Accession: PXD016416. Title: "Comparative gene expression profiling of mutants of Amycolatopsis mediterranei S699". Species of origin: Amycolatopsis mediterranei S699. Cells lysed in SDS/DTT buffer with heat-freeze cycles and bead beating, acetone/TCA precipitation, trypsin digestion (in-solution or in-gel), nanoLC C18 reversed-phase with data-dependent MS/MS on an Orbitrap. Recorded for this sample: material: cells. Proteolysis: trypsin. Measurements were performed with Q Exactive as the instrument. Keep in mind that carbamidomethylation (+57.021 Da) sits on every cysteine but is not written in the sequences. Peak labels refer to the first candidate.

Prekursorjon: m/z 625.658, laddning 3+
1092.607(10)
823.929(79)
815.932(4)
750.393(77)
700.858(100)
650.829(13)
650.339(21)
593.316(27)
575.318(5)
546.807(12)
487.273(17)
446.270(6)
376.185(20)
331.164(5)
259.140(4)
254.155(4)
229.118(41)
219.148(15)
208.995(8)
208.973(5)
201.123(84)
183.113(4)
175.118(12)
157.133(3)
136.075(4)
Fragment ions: y1 = 175.118, y4 = 446.270, y5 = 575.318, y8^2 = 487.273, y10^2 = 593.316, y11^2 = 650.339, y12^2 = 700.858, y13^2 = 750.393, y14^2 = 823.929, b2 = 229.118, b3 = 376.185, b11^2 = 650.829, y2-NH3 = 259.140, a2 = 201.123
Rank 1: DLFVTNPDRLEEGITR
Assignment confidence: very strong, 99%
Modified residues: none
Elemental formula: C81H131N23O28
Cleavages seen: 9 of 15
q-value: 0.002
Taxon: Amycolatopsis mediterranei
Precursor neutral mass: 1873.952 Da
Order taken from the database: D1-L2, P7-D8, R9-E11, G13-T15